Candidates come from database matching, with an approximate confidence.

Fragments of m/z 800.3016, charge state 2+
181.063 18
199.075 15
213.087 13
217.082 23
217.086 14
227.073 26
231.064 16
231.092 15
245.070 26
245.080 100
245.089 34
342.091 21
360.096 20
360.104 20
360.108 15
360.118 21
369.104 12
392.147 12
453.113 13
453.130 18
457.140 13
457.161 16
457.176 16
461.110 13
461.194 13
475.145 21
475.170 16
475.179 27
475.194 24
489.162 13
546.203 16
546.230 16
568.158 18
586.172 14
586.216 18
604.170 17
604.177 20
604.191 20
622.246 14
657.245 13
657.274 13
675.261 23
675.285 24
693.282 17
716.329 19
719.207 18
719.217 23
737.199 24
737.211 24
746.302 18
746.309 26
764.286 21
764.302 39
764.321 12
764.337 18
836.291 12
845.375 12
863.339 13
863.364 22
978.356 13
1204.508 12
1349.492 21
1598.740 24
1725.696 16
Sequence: EDFTEAAVDEDDED
Certainty: 90%
Modifications: none
Formula: C64H90N14O34
Mass error: +8.9 ppm
Backbone bonds with an ion: 6 of 13
Source protein: Amyloid beta precursor like protein 2 (APLP2, Q06481)
Precursor neutral mass: 1598.589 Da
Order not fixed by the main ion series: E1-D2, T4-E5, D9-D14
Annotated peaks: a(2) at 217.082, b(2)-H2O at 227.073, b(2) at 245.080, y(3)-H2O at 360.104, b(3) at 392.147, y(4)-H2O at 475.145, b(4)-H2O at 475.179, y(5)-H2O at 604.170, b(5) at 622.246, b(6)-H2O at 675.261, b(6) at 693.282, y(6)-H2O at 719.207, y(6) at 737.211, b(7)-H2O at 746.302, b(7) at 764.302, y(7) at 836.291, b(8)-H2O at 845.375, b(8) at 863.364, y(9) at 978.356, b(11)-H2O at 1204.508

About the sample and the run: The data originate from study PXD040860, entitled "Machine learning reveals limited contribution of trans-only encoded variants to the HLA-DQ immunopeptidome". Biological source: Homo sapiens. The sample: run type: fraction series; strain: IHW09063; material: HLA-homozygous B lymphoblastoid cells; medium: RPMI with 15% fetal bovine serum and sodium pyruvate; extract: HLA-DQ-bound peptides (SPVL3 antibody affinity eluate); fraction: RP-HPLC fraction 19. Was there a digestion step? No, the peptides were measured without protease treatment. Tandem mass spectra were obtained on TripleTOF 5600.